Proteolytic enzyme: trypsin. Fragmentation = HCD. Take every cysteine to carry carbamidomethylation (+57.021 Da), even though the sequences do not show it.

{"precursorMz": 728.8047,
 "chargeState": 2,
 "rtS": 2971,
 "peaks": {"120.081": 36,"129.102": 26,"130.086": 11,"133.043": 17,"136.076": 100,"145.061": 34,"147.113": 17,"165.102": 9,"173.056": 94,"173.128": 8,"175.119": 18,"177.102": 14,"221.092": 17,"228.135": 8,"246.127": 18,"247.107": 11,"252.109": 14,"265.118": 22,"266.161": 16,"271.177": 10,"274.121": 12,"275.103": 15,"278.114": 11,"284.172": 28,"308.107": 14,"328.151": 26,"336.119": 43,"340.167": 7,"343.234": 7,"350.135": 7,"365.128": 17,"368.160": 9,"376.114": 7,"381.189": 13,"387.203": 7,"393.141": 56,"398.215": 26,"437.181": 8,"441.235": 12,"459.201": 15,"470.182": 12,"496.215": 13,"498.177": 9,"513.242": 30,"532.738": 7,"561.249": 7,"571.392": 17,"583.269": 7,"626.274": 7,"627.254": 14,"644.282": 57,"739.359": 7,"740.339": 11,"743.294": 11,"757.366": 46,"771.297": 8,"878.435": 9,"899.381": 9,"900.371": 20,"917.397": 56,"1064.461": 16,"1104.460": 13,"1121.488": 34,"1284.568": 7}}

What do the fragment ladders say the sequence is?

In neutral form, the 2+ precursor at m/z 728.8047 has a mass of 1455.595 Da.

Here is the y series, read from the C-terminus and starting from water plus a proton (19.018):
y1 147.113: +128.095 = K
y2 284.172: +137.059 = H
y3 398.215: +114.043 = N
y4 513.242: +115.027 = D
y5 644.282: +131.040 = M
y6 757.366: +113.084 = L/I
y7 917.397: +160.031 = C(+57.02)
y8 1064.461: +147.064 = F
y9 1121.488: +57.027 = G
From the end of the y ladder to the whole peptide (MH+): 335.11 = a gap (residues unknown)

b series | from N-terminus | start H+ (1.007):
b? 173.056: +172.049 = a gap, perhaps D + G
b? 336.119: +163.063 = Y
b? 393.141: +57.022 = G

What the steps support is <172.049>YGFCLMDNHK; they leave the rest open. Each L may be isoleucine.

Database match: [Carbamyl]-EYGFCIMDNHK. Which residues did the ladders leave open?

172.049 Da is [Carbamyl]-E, whose residues add up to 172.048.
Whole peptide: calculated 1455.591 Da, measured 1455.595.

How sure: 99%
Matched peaks: {"imm(F)": 120.08, "y1-H2O": 129.10, "y1-NH3": 130.09, "imm(C(cam))": 133.04, "imm(Y)": 136.08, "a1": 145.06, "y1": 147.11, "b1": 173.06, "int YG": 221.09, "int CI-CO": 246.13, "int NH": 252.11, "y2-H2O": 266.16, "int CI": 274.12, "y2": 284.17, "int FC": 308.11, "b2": 336.12, "int GFC": 365.13, "int YGF": 368.16, "y3-NH3": 381.19, "b3": 393.14, "y3": 398.22, "y7 2+": 459.20, "y4-NH3": 496.22, "int MDNH": 498.18, "y4": 513.24, "y8 2+": 532.74, "y9 2+": 561.25, "y5-H2O": 626.27, "y5-NH3": 627.25, "y5": 644.28, "y6-H2O": 739.36, "y6-NH3": 740.34, "y6": 757.37, "y7-H2O": 899.38, "y7-NH3": 900.37, "y7": 917.40, "y8": 1064.46, "y9-NH3": 1104.46, "y9": 1121.49}